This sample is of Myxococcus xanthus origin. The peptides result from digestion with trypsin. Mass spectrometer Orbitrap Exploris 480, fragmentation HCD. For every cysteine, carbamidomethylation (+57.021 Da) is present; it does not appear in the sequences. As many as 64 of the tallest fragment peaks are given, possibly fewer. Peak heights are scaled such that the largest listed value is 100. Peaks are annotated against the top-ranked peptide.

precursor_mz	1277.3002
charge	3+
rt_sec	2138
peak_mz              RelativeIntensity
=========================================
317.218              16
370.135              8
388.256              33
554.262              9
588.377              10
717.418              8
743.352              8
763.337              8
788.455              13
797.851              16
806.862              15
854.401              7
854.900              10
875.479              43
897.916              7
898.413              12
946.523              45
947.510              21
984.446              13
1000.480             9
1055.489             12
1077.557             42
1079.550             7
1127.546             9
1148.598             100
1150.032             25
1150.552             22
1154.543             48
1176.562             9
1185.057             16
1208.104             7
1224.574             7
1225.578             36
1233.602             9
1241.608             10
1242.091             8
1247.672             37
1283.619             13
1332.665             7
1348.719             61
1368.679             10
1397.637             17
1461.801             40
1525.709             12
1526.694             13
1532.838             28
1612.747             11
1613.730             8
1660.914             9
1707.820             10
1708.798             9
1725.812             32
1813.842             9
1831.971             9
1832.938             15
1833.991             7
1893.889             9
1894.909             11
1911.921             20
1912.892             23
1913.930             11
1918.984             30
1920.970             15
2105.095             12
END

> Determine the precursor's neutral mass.
3828.879 Da [(m/z − 1.00728) × 3].

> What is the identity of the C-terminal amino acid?
Lysine, i.e. K.

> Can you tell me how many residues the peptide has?
40 residues.

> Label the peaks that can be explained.
317.22 → y3
388.26 → y4
588.38 → y6
717.42 → y7
763.34 → b16++
788.46 → y8
797.85 → b17-H2O++
806.86 → b17++
854.40 → b18-H2O++
854.90 → b18-NH3++
875.48 → y9
897.92 → b19-H2O++
898.41 → b19-NH3++
946.52 → y10
984.45 → b10
1055.49 → b11
1077.56 → y11
1148.60 → y12
1154.54 → b12
1176.56 → b25-NH3++
1185.06 → b25++
1225.58 → b13
1241.61 → b26++
1247.67 → y13
1283.62 → b27-NH3++
1332.67 → b28-H2O++
1348.72 → y14
1368.68 → b29-NH3++
1397.64 → b15
1461.80 → y15
1525.71 → b16
1532.84 → y16
1612.75 → b17
1660.91 → y17
1707.82 → b18-H2O
1708.80 → b18-NH3
1725.81 → b18
1831.97 → y19
1893.89 → b20-H2O
1894.91 → b20-NH3
1911.92 → b20
1918.98 → y20
2105.10 → y22

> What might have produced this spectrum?
  STTVGGNHTEAVAGDQSISVSGNQALTVAMASAETVALGK [confident, 99%]